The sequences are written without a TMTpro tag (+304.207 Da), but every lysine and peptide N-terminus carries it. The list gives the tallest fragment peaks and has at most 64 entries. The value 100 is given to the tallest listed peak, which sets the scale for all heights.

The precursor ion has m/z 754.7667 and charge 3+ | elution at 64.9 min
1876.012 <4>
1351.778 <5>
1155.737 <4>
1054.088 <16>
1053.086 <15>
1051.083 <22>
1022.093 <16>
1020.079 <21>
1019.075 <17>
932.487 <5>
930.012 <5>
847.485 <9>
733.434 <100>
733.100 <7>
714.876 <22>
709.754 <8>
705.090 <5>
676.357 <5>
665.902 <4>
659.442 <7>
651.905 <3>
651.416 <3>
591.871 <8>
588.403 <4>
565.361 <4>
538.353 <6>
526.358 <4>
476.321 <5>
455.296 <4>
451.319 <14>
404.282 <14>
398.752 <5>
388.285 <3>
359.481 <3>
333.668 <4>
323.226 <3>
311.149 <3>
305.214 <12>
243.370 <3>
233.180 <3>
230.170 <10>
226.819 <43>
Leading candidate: VALAHLLNREEM(ox)NK
Confidence: strong
Alternatives: none
Monoisotopic mass: 2261.2811 Da
Share of listed intensity explained: 37%
Bonds covered: 7 of 13
Source protein: ABC-type Dipeptide transport protein, periplasmic (dppA, Q6MQU9)
Location: 305-318
Identified fragments: {"y1": 451.319, "y2": 565.361, "y13^2": 930.012, "b1": 404.282, "b3": 588.403, "b4": 659.442, "b5^2": 398.752, "b6^2": 455.296, "p-CH4SO^3": 733.434, "cleaved tag": 305.214}

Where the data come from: This sample is of Bdellovibrio bacteriovorus HD100 origin. Sample conditions: strain: HD100 and K-12 MG1655; material: cell pellet; genotype: wild type; medium: Ca/HEPES buffer. Proteins were proteolysed with trypsin. Mass spectrometer: Orbitrap Fusion Lumos.